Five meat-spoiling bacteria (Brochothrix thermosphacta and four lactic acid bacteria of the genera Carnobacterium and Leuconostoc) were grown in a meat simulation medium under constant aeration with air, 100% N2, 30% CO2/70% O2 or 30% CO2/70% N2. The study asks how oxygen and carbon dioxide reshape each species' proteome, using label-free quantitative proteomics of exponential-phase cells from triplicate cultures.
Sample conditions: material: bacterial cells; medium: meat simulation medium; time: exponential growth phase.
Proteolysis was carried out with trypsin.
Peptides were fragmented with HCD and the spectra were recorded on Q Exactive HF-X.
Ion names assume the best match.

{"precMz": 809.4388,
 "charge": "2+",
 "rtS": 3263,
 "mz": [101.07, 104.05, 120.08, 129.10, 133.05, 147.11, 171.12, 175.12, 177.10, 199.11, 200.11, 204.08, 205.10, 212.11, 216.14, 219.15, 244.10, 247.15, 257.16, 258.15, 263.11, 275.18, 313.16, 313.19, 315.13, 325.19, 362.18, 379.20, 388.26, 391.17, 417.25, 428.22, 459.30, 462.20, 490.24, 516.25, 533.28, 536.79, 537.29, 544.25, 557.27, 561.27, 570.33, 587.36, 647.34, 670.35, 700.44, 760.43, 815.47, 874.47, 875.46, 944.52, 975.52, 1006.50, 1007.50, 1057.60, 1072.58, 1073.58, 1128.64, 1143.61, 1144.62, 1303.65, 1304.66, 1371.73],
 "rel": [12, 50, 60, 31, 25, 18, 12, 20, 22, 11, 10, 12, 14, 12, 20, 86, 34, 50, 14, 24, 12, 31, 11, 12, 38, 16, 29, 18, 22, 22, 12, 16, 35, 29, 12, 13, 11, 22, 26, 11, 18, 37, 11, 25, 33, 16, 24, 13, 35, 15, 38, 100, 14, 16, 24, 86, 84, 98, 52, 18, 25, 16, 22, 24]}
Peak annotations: y1 (147.11); y2 (275.18); y3 (388.26); y4 (459.30); y5 (587.36); y6 (700.44); y7 (815.47); y8 (944.52); y9 (1057.60); y10 (1128.64); y12 (1371.73); b2 (247.15); b3 (362.18); b5 (561.27); y1-H2O (129.10); y2-H2O (257.16); y2-NH3 (258.15); y5-NH3 (570.33); b5-NH3 (544.25); a2 (219.15); a5 (533.28); internal QA (200.11); internal DQ (244.10); internal FD (263.11); internal QAI (313.19); internal DQA (315.13); internal FDQ (391.17); internal DQAI (428.22); internal FDQA (462.20); immonium Q (101.07); immonium F (120.08)
Suggested sequence: VFDQAIEDIQAIQK (prob. 99%)
Mods: none
Monoisotopic mass: 1616.8410 Da
Precursor error: +13.6 ppm
Explained intensity: 56%
Backbone bonds with an ion: 12 of 13
Precursor neutral mass: 1616.863 Da